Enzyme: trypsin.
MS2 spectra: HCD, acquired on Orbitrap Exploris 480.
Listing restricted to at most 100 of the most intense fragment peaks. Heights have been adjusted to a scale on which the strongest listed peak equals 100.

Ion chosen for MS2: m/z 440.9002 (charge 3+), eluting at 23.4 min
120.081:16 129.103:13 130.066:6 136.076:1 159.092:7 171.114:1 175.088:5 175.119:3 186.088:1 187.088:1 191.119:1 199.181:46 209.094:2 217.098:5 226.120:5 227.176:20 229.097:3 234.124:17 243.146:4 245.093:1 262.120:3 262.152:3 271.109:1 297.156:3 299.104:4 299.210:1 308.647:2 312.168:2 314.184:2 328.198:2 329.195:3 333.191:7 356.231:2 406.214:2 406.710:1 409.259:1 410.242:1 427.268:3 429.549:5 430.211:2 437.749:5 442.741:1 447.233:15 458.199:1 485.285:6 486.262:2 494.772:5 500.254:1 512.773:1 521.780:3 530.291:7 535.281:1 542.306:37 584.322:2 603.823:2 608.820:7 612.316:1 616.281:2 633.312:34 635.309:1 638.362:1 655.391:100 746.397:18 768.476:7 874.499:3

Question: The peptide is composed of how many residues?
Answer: Peptide length = 11 residues.

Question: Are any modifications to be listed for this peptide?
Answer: Nope.

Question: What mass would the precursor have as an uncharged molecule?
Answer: 1319.679 Da, the result of (m/z minus 1.00728) times 3.

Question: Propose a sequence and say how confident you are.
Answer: NFANKIWNASR
Est. probability: 99%

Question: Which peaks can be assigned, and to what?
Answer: y1 = 175.119, y2 = 262.152, y3 = 333.191, y4 = 447.233, y5 = 633.312, y6 = 746.397, y7 = 874.499, y7²⁺ = 437.749, y8²⁺ = 494.772, y9²⁺ = 530.291, y10²⁺ = 603.823, b2 = 262.120, y4-NH3 = 430.211, y5-NH3 = 616.281, y5-NH3²⁺ = 308.647, y8-NH3²⁺ = 486.262, y9-NH3²⁺ = 521.780, b2-NH3 = 245.093, a2 = 234.124, ANK internal = 314.184, NKI internal = 356.231, ANKI internal = 427.268, imm. F = 120.081, imm. W = 159.092

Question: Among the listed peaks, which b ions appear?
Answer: b2.

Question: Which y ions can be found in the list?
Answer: y1, y2, y3, y4, y5, y6, y7, y8, y9 and y10.

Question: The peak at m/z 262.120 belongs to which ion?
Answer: Ion b2 is the peak at m/z 262.120: the first 2 residues (NF), charge 1+.

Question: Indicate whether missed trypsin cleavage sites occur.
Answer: Missed sites: 1, after K5.